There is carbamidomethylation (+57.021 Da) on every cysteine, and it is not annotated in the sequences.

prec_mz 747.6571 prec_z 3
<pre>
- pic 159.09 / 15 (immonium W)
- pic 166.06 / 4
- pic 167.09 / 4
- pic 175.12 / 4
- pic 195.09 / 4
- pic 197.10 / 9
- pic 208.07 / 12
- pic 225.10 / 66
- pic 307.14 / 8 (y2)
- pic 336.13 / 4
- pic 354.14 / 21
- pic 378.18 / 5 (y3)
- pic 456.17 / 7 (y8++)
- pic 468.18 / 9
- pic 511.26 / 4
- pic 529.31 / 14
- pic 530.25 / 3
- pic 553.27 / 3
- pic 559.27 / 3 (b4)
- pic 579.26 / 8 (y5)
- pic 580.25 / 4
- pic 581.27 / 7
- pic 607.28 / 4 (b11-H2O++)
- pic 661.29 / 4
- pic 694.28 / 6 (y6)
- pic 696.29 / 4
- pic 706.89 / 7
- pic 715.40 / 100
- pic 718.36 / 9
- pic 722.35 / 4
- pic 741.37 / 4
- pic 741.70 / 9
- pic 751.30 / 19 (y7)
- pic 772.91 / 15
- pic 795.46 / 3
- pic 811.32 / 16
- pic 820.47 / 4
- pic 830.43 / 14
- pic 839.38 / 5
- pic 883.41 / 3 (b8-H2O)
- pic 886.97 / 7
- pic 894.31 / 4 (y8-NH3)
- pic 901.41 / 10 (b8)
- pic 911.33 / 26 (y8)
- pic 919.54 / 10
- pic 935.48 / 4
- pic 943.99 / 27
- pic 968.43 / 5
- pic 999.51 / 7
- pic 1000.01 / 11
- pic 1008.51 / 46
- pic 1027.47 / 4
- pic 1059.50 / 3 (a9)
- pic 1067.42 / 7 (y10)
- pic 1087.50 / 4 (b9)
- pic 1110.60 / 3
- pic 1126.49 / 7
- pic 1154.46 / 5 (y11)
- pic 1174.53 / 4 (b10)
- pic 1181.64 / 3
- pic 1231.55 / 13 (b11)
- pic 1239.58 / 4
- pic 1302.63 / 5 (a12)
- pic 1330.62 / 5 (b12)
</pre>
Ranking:
* LCERPSGTWSGVCGN[Deamidated]SNACK: highly likely
Mods: deamidation on N15
Monoisotopic mass: 2239.9409 Da
Precursor mass error: +3.8 ppm
Share of listed intensity explained: 25%
Bond coverage: 11 of 19
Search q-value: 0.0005
Species: Arabidopsis thaliana
Observed mass: 2239.949 Da
Order not shown by the fragments: L1-R4, P5-T8, S16-N17, C19-K20

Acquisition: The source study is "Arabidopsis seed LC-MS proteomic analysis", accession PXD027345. Sample organism: Arabidopsis thaliana. Freeze-dried seeds extracted in Tris/sucrose/KCl/MgCl2 buffer with cycloheximide and chloramphenicol; chloroform/methanol precipitation; tryptic digest; Oasis HLB SPE cleanup; nanoAcquity 2-D UPLC coupled to Q Exactive HF. Recorded for this sample: strain: Columbia-0; material: germinating seeds; genotype: wild type; extract: total protein, chloroform/methanol precipitation, tryptic digest. The peptides come from proteins digested with trypsin. Acquisition: HCD on Q Exactive HF.